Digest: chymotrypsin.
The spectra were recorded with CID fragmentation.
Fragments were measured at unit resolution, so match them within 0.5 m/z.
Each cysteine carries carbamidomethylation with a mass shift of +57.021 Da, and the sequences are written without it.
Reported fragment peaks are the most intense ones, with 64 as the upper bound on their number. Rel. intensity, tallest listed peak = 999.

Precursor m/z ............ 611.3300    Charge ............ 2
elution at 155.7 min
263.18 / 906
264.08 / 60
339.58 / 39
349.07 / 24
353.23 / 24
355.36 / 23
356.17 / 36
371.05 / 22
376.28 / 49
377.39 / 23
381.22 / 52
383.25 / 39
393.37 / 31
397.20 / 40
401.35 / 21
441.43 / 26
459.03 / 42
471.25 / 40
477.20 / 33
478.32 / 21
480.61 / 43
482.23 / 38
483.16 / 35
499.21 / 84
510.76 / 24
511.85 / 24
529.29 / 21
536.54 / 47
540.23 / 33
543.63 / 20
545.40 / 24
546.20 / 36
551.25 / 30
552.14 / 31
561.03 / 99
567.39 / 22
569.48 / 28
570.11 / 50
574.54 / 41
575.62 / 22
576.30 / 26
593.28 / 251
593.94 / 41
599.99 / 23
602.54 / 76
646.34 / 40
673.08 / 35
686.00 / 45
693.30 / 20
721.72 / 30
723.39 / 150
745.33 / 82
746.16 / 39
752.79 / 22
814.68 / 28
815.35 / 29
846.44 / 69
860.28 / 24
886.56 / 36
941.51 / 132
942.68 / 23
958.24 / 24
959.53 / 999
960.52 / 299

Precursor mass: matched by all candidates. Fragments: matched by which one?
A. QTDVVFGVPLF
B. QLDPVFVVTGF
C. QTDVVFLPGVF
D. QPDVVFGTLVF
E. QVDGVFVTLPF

The answer is E, QVDGVFVTLPF.

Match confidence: confident
Fragment annotation:
959.53,b9
263.18,y2
960.52,b9 M+1
723.39,y6
941.51,b9-H2O
499.21,b5
745.33,b7
846.44,b8
376.28,y3
646.34,b6
383.25,b4-NH3
746.16,b7 M+1
482.23,b5-NH3
477.20,y4
576.30,y5
942.68,b9-H2O M+1